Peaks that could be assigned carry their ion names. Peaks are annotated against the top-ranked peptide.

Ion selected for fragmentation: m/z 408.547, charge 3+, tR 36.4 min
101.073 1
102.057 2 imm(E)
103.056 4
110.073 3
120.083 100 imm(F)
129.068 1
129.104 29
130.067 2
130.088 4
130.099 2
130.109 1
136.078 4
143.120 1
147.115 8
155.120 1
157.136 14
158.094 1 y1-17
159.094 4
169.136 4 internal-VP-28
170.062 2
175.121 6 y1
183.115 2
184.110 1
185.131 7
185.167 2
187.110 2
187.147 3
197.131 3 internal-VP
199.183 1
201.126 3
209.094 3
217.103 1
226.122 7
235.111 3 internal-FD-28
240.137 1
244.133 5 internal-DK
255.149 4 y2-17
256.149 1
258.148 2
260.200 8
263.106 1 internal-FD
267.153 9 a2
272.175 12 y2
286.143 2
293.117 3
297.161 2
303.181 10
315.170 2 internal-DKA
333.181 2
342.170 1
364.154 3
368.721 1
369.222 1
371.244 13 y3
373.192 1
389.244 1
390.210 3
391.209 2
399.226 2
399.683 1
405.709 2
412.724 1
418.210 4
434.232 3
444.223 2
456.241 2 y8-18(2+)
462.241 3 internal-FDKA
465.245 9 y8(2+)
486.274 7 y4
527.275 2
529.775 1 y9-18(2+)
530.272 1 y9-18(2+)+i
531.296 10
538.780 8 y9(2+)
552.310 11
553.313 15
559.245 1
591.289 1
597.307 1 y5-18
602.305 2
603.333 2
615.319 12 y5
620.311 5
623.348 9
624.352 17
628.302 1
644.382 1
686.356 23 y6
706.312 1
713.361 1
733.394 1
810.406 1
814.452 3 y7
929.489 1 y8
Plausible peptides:
- FFDKAEDVPR [99%]
Modified residues: none; Molecular formula: C56H82N14O17; Share of listed intensity explained: 48%; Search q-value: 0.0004; Precursor neutral mass: 1222.619 Da; Residues whose order the peaks leave open: none
Probable second peptide in the scan: DGLLDQR, charge 2, m/z 408.72; its peaks: b3 286.143, y2 303.181, b4 399.226, y3 418.210, y4 531.296, y5 644.382

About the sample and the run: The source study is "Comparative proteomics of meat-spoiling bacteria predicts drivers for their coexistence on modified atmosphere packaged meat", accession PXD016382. Peptides were generated by digestion with trypsin. The peptide ions were fragmented by HCD; the mass spectrometer was Q Exactive HF-X.